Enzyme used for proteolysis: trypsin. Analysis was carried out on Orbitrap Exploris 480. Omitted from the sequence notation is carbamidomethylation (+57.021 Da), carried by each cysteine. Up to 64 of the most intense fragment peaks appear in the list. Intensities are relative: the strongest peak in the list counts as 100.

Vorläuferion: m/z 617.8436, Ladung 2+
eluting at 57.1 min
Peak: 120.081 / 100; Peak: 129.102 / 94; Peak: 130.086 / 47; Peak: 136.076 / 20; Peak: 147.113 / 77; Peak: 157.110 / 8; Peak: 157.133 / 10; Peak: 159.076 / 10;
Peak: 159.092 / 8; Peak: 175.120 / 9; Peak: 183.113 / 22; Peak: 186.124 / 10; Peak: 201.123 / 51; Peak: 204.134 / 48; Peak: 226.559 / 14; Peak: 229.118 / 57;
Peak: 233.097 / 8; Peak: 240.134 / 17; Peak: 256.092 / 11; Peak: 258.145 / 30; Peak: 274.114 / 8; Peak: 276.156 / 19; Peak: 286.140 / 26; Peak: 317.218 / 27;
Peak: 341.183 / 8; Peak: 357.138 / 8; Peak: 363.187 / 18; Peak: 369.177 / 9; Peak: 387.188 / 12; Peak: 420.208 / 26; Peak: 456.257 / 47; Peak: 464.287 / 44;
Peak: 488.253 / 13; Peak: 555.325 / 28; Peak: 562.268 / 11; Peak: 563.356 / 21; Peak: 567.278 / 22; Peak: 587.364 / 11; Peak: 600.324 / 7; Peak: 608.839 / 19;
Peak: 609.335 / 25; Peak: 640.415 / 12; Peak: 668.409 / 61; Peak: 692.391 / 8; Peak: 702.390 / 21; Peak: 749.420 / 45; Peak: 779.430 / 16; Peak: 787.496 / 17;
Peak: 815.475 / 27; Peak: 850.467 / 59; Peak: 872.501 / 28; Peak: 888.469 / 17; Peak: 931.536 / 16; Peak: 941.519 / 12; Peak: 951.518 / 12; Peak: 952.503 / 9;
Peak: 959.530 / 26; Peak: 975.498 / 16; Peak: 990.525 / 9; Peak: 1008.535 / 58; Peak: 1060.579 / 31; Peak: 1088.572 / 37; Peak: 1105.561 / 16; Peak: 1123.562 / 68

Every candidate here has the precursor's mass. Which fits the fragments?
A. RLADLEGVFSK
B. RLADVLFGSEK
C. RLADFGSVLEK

Candidate B: RLADVLFGSEK. Number of matched b and y ions: 4 for A, 13 for B and 6 for C.

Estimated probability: 99%
Ion assignments: 147.113 is y1, 276.156 is y2, 363.187 is y3, 420.208 is y4, 567.278 is y5, 779.430 is y7, 456.257 is b4, 555.325 is b5, 668.409 is b6, 815.475 is b7, 872.501 is b8, 959.530 is b9, 1088.572 is b10, 129.102 is y1-H2O, 130.086 is y1-NH3, 258.145 is y2-H2O, 941.519 is b9-H2O, 640.415 is a6, 931.536 is a9, 1060.579 is a10, 608.839 is parent-H2O^2, 609.335 is parent-NH3^2, 286.140 is internal ADV, 120.081 is imm F